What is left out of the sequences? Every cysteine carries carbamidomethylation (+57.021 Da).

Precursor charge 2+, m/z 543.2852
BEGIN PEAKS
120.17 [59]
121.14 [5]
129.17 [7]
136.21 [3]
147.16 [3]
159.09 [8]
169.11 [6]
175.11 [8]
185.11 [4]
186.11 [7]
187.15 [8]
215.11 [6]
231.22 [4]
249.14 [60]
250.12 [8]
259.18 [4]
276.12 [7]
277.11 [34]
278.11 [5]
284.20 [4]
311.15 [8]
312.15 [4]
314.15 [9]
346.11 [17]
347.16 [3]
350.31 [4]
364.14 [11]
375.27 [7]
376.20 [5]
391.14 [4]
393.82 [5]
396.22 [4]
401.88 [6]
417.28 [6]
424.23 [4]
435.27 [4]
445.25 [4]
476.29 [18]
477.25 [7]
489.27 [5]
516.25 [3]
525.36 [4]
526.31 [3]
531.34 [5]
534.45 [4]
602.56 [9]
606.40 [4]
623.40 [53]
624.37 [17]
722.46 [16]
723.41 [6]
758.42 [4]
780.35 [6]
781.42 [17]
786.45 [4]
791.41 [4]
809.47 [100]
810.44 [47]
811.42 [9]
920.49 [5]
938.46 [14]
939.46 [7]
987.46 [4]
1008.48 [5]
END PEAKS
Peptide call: FQ(deam)SVFTVTR
Posterior probability: 90%
Mass error: +0.5 ppm
Explained intensity: 55%
Protein: Complement C1q subcomponent subunit C (C1QC, P02747)
Location: 118-126
Taxon: Homo sapiens
Measured neutral mass: 1084.556 Da
Order not fixed by the main ion series: none
Peaks accounted for: y7 (809.47), a2 (249.14), y5 (623.40), b2 (277.11), y4 (476.29), y5+i (624.37), b3-H2O (346.11), y6 (722.46), y8 (938.46), b3 (364.14), y1 (175.11), y8+i (939.46), y2 (276.12), y3 (375.27), y4+i (477.25), y6+i (723.41), y8-H2O (920.49), y7-H2O (791.41), b4-H2O (445.25), a4 (435.27), y5-NH3 (606.40)

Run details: In terms of species, the sample is from Homo sapiens. Sample details: material: cerebrospinal fluid; clinical group: preeclampsia. Enzyme: trypsin. Acquisition was done on Orbitrap Fusion Lumos. Expect fragment mass errors of up to 0.5 m/z.